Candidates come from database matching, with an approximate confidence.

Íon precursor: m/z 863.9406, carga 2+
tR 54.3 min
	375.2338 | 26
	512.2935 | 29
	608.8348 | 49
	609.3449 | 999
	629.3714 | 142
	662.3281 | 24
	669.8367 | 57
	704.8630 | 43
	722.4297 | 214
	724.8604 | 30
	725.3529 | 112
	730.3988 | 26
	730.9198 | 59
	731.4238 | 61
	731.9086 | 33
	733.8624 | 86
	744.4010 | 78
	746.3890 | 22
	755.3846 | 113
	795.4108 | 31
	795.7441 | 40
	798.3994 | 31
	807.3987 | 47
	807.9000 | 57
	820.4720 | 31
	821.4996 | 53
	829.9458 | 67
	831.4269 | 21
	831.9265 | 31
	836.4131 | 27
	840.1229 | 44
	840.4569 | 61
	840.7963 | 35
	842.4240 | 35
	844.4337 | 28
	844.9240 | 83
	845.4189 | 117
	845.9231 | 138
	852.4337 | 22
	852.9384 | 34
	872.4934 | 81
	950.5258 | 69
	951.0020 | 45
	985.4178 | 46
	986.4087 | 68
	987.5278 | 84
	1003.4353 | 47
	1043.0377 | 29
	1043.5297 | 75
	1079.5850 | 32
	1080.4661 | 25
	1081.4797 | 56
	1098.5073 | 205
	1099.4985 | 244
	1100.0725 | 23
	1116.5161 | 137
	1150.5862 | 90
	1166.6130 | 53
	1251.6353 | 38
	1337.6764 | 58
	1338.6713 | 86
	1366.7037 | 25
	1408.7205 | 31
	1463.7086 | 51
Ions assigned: 629.3714 [y6+] | 744.4010 [y7+ +D] | 872.4934 [y8+ +K] | 987.5278 [y9+ +D] | 1150.5862 [y10+ +Y] | 1251.6353 [y11+ +T] | 1338.6713 [y12+ +S] | 669.8367 [y12++] | 733.8624 [y13++ +Q] | 807.3987 [y14++ +F] | 1098.5073 [b9+] | 724.8604 [y13-H2O++] | 725.3529 [y13-NH3++] | 798.3994 [y14-H2O++] | 1081.4797 [b9-NH3+] | 1463.7086 [b13-H2O+] | 807.9000 [y14++ isotope]
Candidates, best first:
  LFQSTYDKDQAALAR (0.99)
Modifications: none | Theoretical neutral mass: 1725.8686 Da | Mass error: -1.1 ppm | Explained intensity: 27% | Cleavages seen: 9 of 14 | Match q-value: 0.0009 | Measured neutral mass: 1725.867 Da | Order not shown by the fragments: Q10-R15

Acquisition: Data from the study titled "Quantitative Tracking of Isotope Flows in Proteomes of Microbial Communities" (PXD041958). Conditions of this sample: organism: acid mine drainage microbial community; material: biofilm; time: time point 0; setting: laboratory bioreactor, 40 °C, aerobic. Digestion enzyme: trypsin. Mass spectrometer: LTQ Orbitrap Velos. Fragmentation method: CID.